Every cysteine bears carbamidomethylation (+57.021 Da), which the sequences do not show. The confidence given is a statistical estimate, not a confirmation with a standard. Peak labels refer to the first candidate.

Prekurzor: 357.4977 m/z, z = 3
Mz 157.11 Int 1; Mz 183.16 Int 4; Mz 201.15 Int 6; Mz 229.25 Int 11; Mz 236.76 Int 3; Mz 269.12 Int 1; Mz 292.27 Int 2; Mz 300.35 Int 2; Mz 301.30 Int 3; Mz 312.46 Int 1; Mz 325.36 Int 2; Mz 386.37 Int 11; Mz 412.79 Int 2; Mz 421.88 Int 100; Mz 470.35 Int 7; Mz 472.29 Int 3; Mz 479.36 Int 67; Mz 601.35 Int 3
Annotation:
421.88  y7++
479.36  y8++
229.25  b2+
386.37  y6++
470.35  b5+
236.76  y3++
301.30  y4++
601.35  y4+
472.29  y3+
412.79  y7-H2O++
300.35  b3+
Matches: {"LDAAVECHR": "99%"}
Modifications: only the fixed ones; Monoisotopic mass: 1069.4975 Da; Mass error: -24.4 ppm; Matched intensity: 92%; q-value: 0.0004; Protein: Hemopexin (HPX, P02790); Taxon: Homo sapiens; Observed mass: 1069.471 Da; Termini: one end was not made by the enzyme

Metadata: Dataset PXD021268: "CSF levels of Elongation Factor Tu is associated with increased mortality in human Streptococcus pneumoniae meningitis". The specimen is from Homo sapiens. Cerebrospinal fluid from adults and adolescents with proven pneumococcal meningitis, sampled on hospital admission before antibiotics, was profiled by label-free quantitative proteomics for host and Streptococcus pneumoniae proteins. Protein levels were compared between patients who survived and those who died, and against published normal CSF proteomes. Experimental condition: material: cerebrospinal fluid; clinical group: pneumococcal meningitis; time: hospital admission, before antibiotics. The digestion used trypsin. MS/MS on LTQ Orbitrap, fragmentation by CID. The fragment scans are low resolution (about ±0.5 m/z).